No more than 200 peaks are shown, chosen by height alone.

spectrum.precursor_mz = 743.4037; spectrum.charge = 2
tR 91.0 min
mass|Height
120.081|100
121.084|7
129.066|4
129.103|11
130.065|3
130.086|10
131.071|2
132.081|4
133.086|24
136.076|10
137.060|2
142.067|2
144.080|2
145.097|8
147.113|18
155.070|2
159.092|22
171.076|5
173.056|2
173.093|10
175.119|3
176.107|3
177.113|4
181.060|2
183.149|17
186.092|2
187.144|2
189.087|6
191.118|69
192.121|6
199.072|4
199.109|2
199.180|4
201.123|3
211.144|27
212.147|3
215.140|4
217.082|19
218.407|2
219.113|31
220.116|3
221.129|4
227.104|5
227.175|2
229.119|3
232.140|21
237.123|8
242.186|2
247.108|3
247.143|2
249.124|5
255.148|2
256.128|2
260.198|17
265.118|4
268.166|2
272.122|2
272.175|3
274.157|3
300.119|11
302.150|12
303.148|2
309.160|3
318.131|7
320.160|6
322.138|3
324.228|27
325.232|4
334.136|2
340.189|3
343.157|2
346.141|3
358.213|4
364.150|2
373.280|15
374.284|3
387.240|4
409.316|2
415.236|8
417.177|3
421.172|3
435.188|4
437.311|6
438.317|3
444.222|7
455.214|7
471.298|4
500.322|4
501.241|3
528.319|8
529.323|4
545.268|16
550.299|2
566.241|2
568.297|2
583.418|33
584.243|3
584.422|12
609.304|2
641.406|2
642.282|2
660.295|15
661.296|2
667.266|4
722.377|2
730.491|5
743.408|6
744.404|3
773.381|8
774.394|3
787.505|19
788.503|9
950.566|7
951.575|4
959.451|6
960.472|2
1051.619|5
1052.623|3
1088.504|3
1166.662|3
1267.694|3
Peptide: AFTDTYGFPIIIK
ID confidence: 0.99
Could also be: none
Modifications: none | Chemical formula: C73H108N14O19 | Theoretical neutral mass: 1484.7915 Da | Share of listed intensity explained: 68% | Cleavages seen: 10 of 12 | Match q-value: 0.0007 | Neutral mass: 1484.793 Da | Residues whose order the peaks leave open: A1-F2, P9-I10
Assignments: 120.081: F immonium, 121.084: F immonium iso1, 129.103: y1-H2O, 130.086: y1-NH3, 136.076: Y immonium, 147.113: y1, 183.149: int. PI-CO, 189.087: int. TD-CO, 191.118: a2, 192.121: a2 iso1, 199.072: int. TD-H2O, 199.180: int. II-CO, 211.144: int. PI, 212.147: int. PI iso1, 217.082: int. TD, 219.113: b2, 220.116: b2 iso1, 221.129: int. FT-CO, 227.175: int. II, 237.123: int. TY-CO, 242.186: y2-H2O, 247.108: int. TY-H2O, 249.124: int. FT, 260.198: y2, 265.118: int. TY, 300.119: int. TDT-H2O, 302.150: b3-H2O, 318.131: int. TDT, 320.160: b3, 322.138: int. TYG, 324.228: int. PII, 325.232: int. PII iso1, 346.141: int. FTD-H2O, 358.213: int. FPI, 364.150: int. FTD, 373.280: y3, 374.284: y3 iso1, 415.236: int. GFPI, 417.177: b4-H2O, 435.188: b4, 437.311: int. PIII, 438.317: int. PIII iso1, 471.298: int. FPII, 583.418: y5, 584.422: y5 iso1, 730.491: y6, 743.408: parent++, 787.505: y7, 788.503: y7 iso1, 950.566: y8, 951.575: y8 iso1, 1051.619: y9, 1052.623: y9 iso1, 1166.662: y10, 1267.694: y11

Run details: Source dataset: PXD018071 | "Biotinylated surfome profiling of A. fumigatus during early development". Sampled organism(s): Aspergillus fumigatus CEA10. Experimental condition: strain: CEA10; extract: SDS buffer extract. For digestion, trypsin was used. Acquisition was done on Q Exactive HF.